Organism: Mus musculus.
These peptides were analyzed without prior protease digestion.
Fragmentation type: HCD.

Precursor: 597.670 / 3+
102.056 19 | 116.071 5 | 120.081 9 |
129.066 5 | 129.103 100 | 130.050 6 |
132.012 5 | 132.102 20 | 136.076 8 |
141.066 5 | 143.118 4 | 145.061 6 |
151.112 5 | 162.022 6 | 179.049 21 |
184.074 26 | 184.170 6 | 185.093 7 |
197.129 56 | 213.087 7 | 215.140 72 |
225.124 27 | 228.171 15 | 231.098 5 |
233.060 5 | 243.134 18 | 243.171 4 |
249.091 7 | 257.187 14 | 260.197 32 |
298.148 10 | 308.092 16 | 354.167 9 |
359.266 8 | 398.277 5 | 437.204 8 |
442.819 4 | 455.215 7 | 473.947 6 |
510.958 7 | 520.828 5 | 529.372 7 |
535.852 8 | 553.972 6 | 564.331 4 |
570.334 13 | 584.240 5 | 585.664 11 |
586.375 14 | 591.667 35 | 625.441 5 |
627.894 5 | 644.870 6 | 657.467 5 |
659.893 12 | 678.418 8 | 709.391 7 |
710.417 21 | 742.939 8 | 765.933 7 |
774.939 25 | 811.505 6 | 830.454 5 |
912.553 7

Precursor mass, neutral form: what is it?
First m/z − 1.00728, then × 3: 1789.988 Da.

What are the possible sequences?
1) ELETM(+15.99)TGEKVKAVVKL (confident, 99%)

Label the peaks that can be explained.
a2 at 215.140; precursor-H2O+++ at 591.667; y2 at 260.197; b2-H2O at 225.124; y14++ at 774.939; y13++ at 710.417; y1 at 132.102; a1 at 102.056; b2 at 243.134; int(KV) at 228.171; y11++ at 586.375; y12++ at 659.893; b3-H2O at 354.167; y13-CH4SO++ at 678.418; y3 at 359.266; y10++ at 535.852; y14-CH4SO++ at 742.939; y14-H2O++ at 765.933; int(TM(+15.99)) at 249.091; b4-H2O at 455.215; int(ET-H2O) at 213.087; y5 at 529.372; y13+++ at 473.947; y12-CH4SO++ at 627.894; b15++ at 830.454; int(ET) at 231.098; y6 at 657.467; int(VKAV) at 398.277; y2-NH3 at 243.171; y8++ at 442.819